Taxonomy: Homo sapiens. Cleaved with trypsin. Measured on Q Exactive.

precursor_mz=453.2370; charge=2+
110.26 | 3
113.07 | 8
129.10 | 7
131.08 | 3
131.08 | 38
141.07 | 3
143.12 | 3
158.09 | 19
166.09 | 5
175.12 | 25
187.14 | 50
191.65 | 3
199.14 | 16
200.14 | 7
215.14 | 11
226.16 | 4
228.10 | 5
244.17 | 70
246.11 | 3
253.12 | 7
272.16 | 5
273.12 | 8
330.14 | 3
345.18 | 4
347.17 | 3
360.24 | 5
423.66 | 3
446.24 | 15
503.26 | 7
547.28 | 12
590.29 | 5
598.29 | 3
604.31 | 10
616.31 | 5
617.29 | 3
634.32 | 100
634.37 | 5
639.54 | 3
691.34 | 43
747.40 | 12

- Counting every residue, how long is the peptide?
  Residue count: 8.

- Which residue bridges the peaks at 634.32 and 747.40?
  Observed 113.08, residue mass 113.08, matched to leucine or isoleucine (L/I).

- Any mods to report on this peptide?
  Yes: carbamidomethylation on the N-terminus.

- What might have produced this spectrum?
  [Carbamidomethyl]-TLSTGVDR
Match probability: 90%

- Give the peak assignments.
  175.12: y1; 446.24: y4; 547.28: y5; 634.32: y6; 747.40: y7; 272.16: b2; 158.09: y1-NH3; 273.12: y2-NH3; 616.31: y6-H2O; 617.29: y6-NH3; 131.08: a1; 244.17: a2; 228.10: internal-STG-H2O; 246.11: internal-STG; 345.18: internal-STGV

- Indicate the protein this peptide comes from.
  Complement C3 (C3, Q2UVX4, Bos taurus), residues 1419 to 1426.